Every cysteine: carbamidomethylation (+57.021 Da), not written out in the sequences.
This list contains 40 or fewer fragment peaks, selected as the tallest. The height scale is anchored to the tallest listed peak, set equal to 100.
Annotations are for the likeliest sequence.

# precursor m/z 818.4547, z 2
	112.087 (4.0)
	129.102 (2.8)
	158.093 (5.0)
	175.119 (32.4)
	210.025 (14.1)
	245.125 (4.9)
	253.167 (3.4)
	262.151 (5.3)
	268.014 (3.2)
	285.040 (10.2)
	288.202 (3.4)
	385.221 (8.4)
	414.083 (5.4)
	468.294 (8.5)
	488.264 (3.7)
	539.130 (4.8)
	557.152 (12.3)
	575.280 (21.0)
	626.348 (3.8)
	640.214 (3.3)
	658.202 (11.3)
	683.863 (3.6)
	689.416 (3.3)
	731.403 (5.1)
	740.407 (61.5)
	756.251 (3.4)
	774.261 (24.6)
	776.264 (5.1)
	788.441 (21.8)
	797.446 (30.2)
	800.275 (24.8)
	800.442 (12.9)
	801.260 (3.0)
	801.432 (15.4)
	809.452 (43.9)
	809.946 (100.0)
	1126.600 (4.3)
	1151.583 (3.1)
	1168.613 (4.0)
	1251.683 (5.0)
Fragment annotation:
175.119 y1
468.294 y4
1251.683 y11
626.348 y11²⁺
683.863 y12²⁺
385.221 b3
1168.613 b10
731.403 b13²⁺
158.093 y1-NH3
253.167 b2-NH3
1151.583 b10-NH3
809.452 prec-H2O²⁺
809.946 prec-NH3²⁺
112.087 R-NH3 immonium
Sequence: IRDQALNNSRPPVR
How sure: highly likely
Molecular formula: C68H118N26O21
Precursor mass error: -1.0 ppm
Backbone bonds with an ion: 4 of 13
Source protein: Isoform 3 of Dystonin (DST, Q03001-3)
Organism: Homo sapiens
Measured neutral mass: 1634.895 Da
Residues whose order the peaks leave open: I1-R2, Q4-R10, P11-V13

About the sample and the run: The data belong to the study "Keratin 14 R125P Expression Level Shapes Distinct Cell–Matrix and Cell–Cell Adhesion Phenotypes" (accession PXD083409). Origin (species): Homo sapiens. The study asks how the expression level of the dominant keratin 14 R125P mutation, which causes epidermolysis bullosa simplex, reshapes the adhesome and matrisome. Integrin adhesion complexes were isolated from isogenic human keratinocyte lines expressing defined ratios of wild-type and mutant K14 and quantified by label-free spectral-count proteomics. The sample: material: integrin adhesion complexes from keratinocytes; time: 72 h culture; extract: DTBP-crosslinked integrin adhesion complex isolation, in-gel trypsin digestion. Protein cleavage by trypsin. Instrument for these spectra: Q Exactive HF.